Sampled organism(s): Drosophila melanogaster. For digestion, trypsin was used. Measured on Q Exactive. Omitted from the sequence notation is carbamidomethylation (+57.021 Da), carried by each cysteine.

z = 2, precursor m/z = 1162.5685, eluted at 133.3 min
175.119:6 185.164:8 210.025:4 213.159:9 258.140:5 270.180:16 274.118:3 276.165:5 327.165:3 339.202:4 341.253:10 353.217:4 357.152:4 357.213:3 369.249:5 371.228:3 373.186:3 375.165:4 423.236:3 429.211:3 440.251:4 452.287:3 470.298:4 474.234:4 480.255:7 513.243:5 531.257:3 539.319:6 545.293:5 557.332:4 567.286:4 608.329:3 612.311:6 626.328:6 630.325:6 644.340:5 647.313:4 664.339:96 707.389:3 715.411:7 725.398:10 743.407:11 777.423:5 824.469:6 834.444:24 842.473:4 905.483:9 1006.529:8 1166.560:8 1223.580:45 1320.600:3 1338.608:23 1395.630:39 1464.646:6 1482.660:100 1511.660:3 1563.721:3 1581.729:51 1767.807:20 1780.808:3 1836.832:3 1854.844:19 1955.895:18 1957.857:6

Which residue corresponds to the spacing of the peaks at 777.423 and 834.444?
The distance between the peaks is 57.021, which fits the residue mass of glycine (G), 57.021.

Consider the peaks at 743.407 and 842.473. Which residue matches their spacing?
A difference of 99.066 is observed; it matches valine (V), residue mass 99.068.

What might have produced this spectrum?
LVGVTSWVSGN[Deamidated]GCTAGLPSGFTR (confidence 0.99)

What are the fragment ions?
175.12  y1
185.16  a2
213.16  b2
270.18  b3
274.12  int SW
276.17  y2
339.20  int AGLP
341.25  a4
357.15  int TSW-H2O
357.21  int VGVT
369.25  b4
373.19  int SWV
375.17  int TSW
423.24  y3
452.29  b5-H2O
470.30  b5
474.23  int VTSW
480.26  y4
539.32  b6-H2O
557.33  b6
567.29  y5
647.31  y6-NH3
664.34  y6
715.41  a7
725.40  b7-H2O
743.41  b7
777.42  y7
824.47  b8-H2O
834.44  y8
842.47  b8
905.48  y9
1006.53  y10
1166.56  y11
1223.58  y12
1320.60  y13-H2O
1338.61  y13
1395.63  y14
1464.65  y15-H2O
1482.66  y15
1563.72  y16-H2O
1581.73  y16
1767.81  y17
1836.83  y18-H2O
1854.84  y18
1955.90  y19

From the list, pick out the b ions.
b2, b3, b4, b5, b6, b7 and b8.

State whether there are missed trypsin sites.
None.

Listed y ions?
y1, y2, y3, y4, y5, y6, y7, y8, y9, y10, y11, y12, y13, y14, y15, y16, y17, y18 and y19.

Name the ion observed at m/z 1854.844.
The peak at m/z 1854.844 is y18: the last 18 residues (SWVSGNGCTAGLPSGFTR), charge 1+.